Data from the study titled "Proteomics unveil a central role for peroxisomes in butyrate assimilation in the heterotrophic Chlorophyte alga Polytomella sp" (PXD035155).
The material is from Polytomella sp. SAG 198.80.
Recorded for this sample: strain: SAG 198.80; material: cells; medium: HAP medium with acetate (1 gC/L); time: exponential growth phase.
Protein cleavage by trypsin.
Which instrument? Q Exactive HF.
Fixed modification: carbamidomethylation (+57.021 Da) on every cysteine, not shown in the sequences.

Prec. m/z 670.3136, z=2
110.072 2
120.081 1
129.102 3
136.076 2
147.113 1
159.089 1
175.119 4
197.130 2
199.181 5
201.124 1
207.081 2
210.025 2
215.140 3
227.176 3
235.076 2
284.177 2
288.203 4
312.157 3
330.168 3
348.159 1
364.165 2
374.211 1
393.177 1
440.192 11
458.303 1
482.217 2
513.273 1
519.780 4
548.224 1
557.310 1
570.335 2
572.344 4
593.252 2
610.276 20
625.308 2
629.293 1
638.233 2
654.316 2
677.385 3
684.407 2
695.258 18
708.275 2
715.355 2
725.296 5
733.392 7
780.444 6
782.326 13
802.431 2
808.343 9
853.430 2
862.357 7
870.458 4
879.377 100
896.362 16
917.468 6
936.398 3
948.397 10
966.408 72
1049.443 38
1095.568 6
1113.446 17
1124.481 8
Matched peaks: 120.081 = imm(F) | 175.119 = y1 | 199.181 = a2 | 207.081 = int. M[Oxidation]S-CO | 227.176 = b2 | 235.076 = int. M[Oxidation]S | 348.159 = int. LM[Oxidation]S | 374.211 = b3 | 440.192 = y7++ | 482.217 = y3 | 548.224 = y9-H2O++ | 593.252 = y4-NH3 | 610.276 = y4 | 708.275 = y5-NH3 | 725.296 = y5 | 782.326 = y6 | 862.357 = y7-NH3 | 879.377 = y7 | 948.397 = y8-H2O | 966.408 = y8 | 1049.443 = y9-CH4SO | 1113.446 = y9
Best match: LLM[Oxidation]SPGDQCFR (very high)
Formula: C56H90N16O18S2; Calculated mass: 1338.6060 Da; Mass error: +4.9 ppm; Intensity explained: 68%; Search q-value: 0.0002; Neutral mass: 1338.613 Da; Order not fixed by the main ion series: C9-F10